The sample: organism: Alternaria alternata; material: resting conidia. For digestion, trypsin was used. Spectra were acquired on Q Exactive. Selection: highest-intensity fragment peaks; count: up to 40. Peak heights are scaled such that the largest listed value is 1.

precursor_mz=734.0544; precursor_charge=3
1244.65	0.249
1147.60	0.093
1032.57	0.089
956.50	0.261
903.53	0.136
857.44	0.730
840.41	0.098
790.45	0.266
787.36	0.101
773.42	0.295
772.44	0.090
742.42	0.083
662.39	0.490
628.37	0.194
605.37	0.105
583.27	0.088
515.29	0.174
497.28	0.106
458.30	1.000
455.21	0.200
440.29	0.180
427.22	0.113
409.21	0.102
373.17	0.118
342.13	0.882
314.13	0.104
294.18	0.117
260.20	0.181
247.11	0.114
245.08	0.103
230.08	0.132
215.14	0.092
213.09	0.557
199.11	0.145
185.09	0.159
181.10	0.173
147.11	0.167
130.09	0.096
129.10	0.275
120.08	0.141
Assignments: 147.11 [y(1) +K] | 260.20 [y(2) +I] | 458.30 [y(4) +PT] | 605.37 [y(5) +F] | 662.39 [y(6) +G] | 790.45 [y(7) +Q] | 903.53 [y(8) +I] | 1032.57 [y(9) +E] | 1147.60 [y(10) +D] | 1244.65 [y(11) +P] | 515.29 [b(5)] | 628.37 [b(6) +L] | 742.42 [b(7) +N] | 857.44 [b(8) +D] | 956.50 [b(9) +V] | 129.10 [y(1)-H2O] | 130.09 [y(1)-NH3] | 440.29 [y(4)-H2O] | 294.18 [y(5)-H2O(2+)] | 772.44 [y(7)-H2O] | 773.42 [y(7)-NH3] | 199.11 [b(4)-NH3(2+)] | 840.41 [b(8)-NH3] | 185.09 [PD-CO internal] | 213.09 [PD internal] | 215.14 [TL internal] | 230.08 [ND internal] | 245.08 [DE internal] | 342.13 [PDE internal] | 455.21 [PDEI internal] | 583.27 [PDEIQ internal] | 120.08 [immonium F]
Top hit: KVDATLNDVPDEIQGFPTIK, 99%
Mods: none
Mass error: -0.4 ppm
Matched intensity: 89%
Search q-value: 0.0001
Neutral mass: 2199.141 Da
Peptide ends: one end was not made by the enzyme